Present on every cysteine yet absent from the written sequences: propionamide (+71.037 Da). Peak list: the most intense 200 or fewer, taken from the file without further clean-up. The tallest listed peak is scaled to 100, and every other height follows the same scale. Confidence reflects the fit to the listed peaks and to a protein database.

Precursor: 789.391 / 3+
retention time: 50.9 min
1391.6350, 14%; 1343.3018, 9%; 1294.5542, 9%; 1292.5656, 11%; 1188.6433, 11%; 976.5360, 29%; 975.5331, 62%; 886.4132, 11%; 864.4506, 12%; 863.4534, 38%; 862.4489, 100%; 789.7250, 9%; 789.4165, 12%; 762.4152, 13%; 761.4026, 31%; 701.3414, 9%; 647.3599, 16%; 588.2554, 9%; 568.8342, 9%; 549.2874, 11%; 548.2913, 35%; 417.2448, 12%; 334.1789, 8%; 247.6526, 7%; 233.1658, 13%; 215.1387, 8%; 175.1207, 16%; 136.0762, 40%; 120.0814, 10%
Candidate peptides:
* IGYYGFGQYENVITNVMLER (99%)
Molecular formula: C108H160N26O32S
Monoisotopic mass: 2365.1413 Da
Explained intensity: 82%
Bond coverage: 12 of 19
Protein: Quinone-modifying oxidoreductase subunit QmoA (SAMN02745219_03059, A0A1M6L541)
Position in protein: 197-216
Neutral mass: 2365.151 Da
Order taken from the database: I1-Y3, Y4-F6, G7-Q8, Y9-E10, L18-E19
Labelled peaks: 120.08 (immonium F); 136.08 (immonium Y); 175.12 (y1); 215.14 (int(IT)); 334.18 (b3); 417.24 (y3); 548.29 (y4); 647.36 (y5); 701.34 (b6); 761.40 (y6); 862.45 (y7); 863.45 (y7 M+1); 864.45 (y7 M+2); 886.41 (b8); 975.53 (y8); 976.54 (y8 M+1); 1188.64 (y10); 1292.57 (b11); 1391.64 (b12)

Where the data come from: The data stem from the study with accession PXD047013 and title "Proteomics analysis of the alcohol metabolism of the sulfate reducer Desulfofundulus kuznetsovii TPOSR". The sample material stems from Desulfofundulus sp. TPOSR. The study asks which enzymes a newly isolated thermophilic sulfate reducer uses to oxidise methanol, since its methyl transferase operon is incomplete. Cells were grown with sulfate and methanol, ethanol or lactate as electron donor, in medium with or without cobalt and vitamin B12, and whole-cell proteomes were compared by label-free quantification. Sample conditions: strain: TPOSR (DSM 110707); genome: GCF_011393055.1; material: cells; treatment: lactate (20 mM) as electron donor; time: mid-exponential phase. For digestion, trypsin was used. The instrument in this experiment was Orbitrap Exploris 480; ions were fragmented by HCD.